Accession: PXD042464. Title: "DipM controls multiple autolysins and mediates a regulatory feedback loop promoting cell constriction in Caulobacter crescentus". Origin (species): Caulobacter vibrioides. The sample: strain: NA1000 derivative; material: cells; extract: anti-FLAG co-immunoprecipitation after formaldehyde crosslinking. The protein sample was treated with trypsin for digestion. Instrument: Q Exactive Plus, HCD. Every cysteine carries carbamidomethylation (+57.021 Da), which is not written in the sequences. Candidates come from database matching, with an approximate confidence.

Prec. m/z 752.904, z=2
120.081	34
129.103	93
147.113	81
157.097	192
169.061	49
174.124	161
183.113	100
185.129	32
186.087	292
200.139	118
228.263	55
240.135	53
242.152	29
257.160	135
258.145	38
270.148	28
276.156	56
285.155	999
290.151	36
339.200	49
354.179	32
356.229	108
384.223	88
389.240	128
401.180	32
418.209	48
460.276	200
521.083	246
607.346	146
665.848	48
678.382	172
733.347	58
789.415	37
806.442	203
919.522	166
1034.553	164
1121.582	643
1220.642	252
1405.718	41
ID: VGQVSDIQAFALEK
Conf.: 99%
Modifications: none | Chemical formula: C67H109N17O22 | Share of listed intensity explained: 82% | Protein: Signal peptide peptidase A (sppA, A0A0H3C8B4) | Organism: Caulobacter vibrioides | Order not shown by the fragments: none
Peak identities: Imm-F 120.081, a2 129.103, y1 147.113, b2 157.097, internal AL 185.129, internal GQ 186.087, internal IQ 242.152, a3 257.160, y2-18 258.145, y2 276.156, b3 285.155, internal AFA 290.151, a4 356.229, b4 384.223, y3 389.240, internal QAFA 418.209, y4 460.276, y5 607.346, y12-18^2 665.848, y6 678.382, y7-17 789.415, y7 806.442, y8 919.522, y9 1034.553, y10 1121.582, y11 1220.642, y13 1405.718